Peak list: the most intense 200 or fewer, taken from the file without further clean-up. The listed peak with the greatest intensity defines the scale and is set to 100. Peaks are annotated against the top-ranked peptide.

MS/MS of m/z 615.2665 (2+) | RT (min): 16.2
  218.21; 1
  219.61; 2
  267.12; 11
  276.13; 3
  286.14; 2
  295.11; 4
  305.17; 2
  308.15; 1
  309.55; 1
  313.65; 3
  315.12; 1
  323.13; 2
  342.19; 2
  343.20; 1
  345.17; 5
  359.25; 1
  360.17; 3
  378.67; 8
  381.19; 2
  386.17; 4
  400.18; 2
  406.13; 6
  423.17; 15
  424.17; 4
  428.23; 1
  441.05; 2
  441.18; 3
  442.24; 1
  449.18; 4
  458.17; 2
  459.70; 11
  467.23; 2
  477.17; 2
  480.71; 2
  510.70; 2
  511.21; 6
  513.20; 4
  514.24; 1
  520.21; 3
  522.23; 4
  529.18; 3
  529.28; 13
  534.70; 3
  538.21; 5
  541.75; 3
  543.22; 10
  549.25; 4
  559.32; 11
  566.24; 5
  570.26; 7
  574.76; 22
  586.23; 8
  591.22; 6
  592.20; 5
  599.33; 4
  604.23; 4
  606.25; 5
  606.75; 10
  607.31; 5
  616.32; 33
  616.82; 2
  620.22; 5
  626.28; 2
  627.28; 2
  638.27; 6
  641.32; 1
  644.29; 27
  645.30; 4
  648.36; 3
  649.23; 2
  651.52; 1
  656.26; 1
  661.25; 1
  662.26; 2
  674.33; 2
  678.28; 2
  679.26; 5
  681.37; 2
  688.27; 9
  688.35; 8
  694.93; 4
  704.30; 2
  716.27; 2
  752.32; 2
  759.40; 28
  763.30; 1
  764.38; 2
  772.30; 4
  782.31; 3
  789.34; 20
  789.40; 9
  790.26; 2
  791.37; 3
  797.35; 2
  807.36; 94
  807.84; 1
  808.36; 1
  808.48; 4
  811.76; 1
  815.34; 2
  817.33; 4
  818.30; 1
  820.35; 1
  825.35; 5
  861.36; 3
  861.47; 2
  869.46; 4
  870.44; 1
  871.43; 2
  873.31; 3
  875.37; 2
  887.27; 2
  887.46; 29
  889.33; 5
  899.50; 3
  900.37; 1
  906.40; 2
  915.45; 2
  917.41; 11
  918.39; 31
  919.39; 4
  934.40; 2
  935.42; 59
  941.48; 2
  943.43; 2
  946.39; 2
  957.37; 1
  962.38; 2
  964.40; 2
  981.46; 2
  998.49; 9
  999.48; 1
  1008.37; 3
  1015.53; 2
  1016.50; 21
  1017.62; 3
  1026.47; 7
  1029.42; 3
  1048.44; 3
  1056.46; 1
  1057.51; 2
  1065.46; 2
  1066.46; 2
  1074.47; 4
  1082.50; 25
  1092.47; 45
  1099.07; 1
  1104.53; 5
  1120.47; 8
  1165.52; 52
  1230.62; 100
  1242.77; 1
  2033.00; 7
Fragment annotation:
a2: 267.12
b2: 295.11
y6-H2O²⁺: 313.65
b3: 423.17
b3 13C: 424.17
y4: 442.24
y8-NH3²⁺: 459.70
y5: 529.28
y9²⁺: 541.75
b4: 586.23
prec-H2O²⁺: 606.25
prec-NH3²⁺: 606.75
y6: 644.29
y6 13C: 645.30
y7-H2O: 789.34
y7: 807.36
y7 13C: 808.36
b7: 889.33
y8-H2O: 917.41
y8-NH3: 918.39
y8-NH3 13C: 919.39
y8: 935.42
b8-H2O: 1008.37
y9-NH3: 1065.46
y9-NH3 13C: 1066.46
y9: 1082.50
Candidate peptides:
- M(ox)FQYDSTHGK [high, 99%]
Modifications: oxidation on M1 | Elemental formula: C53H76N14O18S | Monoisotopic mass: 1228.5183 Da | Backbone bonds with an ion: 7 of 9 | Source protein: Glyceraldehyde-3-phosphate dehydrogenase (GAPDH, P04406) | Location: 46-55 | Peptide ends: one end was not made by the enzyme | Residues the ladder does not order: H8-K10

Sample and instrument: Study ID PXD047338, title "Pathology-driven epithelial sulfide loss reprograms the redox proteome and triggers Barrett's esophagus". Sample origin: Homo sapiens. The study examines protein persulfidation and total proteome changes in esophageal epithelium across healthy squamous, reflux-exposed (GERD) and metaplastic (Barrett's esophagus) tissue from patients. Experimental models altering hydrogen sulfide levels are also used. Sample details: material: esophageal biopsy. The proteins were cleaved with trypsin. Instrument | timsTOF Pro 2.